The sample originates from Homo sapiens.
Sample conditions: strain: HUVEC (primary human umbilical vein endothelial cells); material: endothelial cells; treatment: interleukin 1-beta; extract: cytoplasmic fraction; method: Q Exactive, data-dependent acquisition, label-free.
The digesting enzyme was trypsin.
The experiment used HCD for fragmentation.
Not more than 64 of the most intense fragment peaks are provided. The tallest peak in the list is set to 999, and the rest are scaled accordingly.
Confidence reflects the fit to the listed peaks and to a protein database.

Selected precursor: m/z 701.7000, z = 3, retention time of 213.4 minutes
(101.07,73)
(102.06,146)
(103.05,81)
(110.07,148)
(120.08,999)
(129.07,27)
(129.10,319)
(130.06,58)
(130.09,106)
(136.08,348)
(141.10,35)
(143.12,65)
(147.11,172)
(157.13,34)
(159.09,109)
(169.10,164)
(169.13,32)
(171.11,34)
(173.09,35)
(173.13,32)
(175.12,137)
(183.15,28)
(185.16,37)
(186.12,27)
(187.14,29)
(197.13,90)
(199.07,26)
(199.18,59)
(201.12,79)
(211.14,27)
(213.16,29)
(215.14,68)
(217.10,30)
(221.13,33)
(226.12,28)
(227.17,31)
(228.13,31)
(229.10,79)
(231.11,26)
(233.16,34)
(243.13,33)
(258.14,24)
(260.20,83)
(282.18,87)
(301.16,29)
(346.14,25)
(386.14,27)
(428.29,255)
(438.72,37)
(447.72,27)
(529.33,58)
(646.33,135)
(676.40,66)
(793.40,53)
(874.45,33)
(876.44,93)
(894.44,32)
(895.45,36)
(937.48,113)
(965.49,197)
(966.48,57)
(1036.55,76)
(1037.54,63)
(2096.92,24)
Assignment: SGRPTFFTAVFN[+0.9840]TFTPAIK - high, 95%
Modifications: deamidation on N12
Chemical formula: C100H147N23O27
Precursor mass error: -2.6 ppm
Bond coverage: 10 of 18
Organism: Homo sapiens
Neutral mass: 2102.078 Da
Assignments: 120.08 is imm. F; 129.10 is y1-H2O; 428.29 is y4; 965.49 is b9; 147.11 is y1; 169.10 is internal PA; 646.33 is b6; 937.48 is a9; 130.09 is y1-NH3; 876.44 is b8-H2O; 282.18 is internal PAI; 260.20 is y2; 676.40 is y6; 143.12 is internal AV-CO; 529.33 is y5; 793.40 is b7; 438.72 is b8-H2O++; 895.45 is b8 iso1; 173.09 is internal TA; 141.10 is internal PA-CO; 171.11 is internal AV; 894.44 is b8; 301.16 is b3; 447.72 is b8++